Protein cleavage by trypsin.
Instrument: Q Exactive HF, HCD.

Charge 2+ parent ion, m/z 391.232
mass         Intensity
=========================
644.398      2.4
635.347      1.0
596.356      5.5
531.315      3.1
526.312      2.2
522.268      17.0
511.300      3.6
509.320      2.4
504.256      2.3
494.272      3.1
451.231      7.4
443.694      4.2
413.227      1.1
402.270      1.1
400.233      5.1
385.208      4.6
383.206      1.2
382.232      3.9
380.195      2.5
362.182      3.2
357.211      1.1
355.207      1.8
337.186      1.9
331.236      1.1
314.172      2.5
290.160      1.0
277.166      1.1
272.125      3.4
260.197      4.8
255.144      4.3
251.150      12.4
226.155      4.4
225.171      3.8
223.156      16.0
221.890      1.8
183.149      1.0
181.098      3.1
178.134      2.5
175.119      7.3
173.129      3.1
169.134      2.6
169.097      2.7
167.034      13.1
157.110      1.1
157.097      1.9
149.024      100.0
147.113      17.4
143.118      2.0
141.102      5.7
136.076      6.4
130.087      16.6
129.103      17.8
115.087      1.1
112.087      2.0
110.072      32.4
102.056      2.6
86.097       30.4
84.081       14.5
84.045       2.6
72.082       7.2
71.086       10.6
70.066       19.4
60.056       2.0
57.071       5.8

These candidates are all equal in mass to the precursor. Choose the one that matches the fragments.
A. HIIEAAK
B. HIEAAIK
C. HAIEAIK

B, namely HIEAAIK.

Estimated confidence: 0.99
Peak labels: immonium E-H2O at 84.045; immonium K-NH3 at 84.081; immonium L/I at 86.097; immonium E at 102.056; immonium H at 110.072; y1-H2O at 129.103; y1-NH3 at 130.087; y1 at 147.113; a2 at 223.156; b2 at 251.150; y2 at 260.197; internal EAA at 272.125; internal IEA at 314.172; y3 at 331.236; b3-H2O at 362.182; b3 at 380.195; precursor-H2O^2 at 382.232; internal IEAA at 385.208; y4 at 402.270; b4 at 451.231; a5 at 494.272; b5-H2O at 504.256; b5 at 522.268; y5 at 531.315; b6 at 635.347; y6 at 644.398